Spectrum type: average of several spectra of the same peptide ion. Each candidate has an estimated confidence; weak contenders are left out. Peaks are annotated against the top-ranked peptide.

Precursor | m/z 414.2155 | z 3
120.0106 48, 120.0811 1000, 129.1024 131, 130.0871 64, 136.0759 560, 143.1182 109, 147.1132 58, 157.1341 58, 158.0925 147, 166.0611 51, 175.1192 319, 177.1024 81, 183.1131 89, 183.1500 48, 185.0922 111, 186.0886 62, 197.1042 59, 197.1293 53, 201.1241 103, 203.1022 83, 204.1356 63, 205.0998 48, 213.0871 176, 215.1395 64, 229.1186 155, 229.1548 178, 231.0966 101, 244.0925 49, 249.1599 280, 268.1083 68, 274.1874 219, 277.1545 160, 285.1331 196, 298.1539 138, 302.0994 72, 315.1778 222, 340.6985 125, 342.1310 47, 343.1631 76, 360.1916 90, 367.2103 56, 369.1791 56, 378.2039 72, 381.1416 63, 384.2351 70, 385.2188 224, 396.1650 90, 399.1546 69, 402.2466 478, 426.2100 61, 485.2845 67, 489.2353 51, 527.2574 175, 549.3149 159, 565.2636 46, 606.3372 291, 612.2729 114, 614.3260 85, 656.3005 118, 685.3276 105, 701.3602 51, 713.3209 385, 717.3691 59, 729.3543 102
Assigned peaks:
- 175.12: y1
- 274.19: y2
- 402.25: y3
- 549.31: y4
- 606.34: y5
- 277.15: b2
- 378.20: b3
- 158.09: y1-NH3
- 384.24: y3-H2O
- 385.22: y3-NH3
- 717.37: y6-NH3
- 360.19: b3-H2O
- 489.24: b4-H2O
- 249.16: a2
- 177.10: internal GF-CO
- 186.09: internal QG
- 197.13: internal LT-H2O
- 203.10: internal TE-CO
- 205.10: internal GF
- 213.09: internal TE-H2O
- 215.14: internal LT
- 231.10: internal TE
- 120.08: imm(F)
- 136.08: imm(Y)
Peptide: YLTEQGFQVR
Assignment confidence: 0.99
Theoretical neutral mass: 1239.6248 Da
Intensity explained: 55%
Protein: DNA-binding dual transcriptional regulator OmpR (ompR, P0AA16)
Residues: 23-32
Taxon: Escherichia coli

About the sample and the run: The analysed material came from Escherichia coli. Ion dissociation was performed by HCD.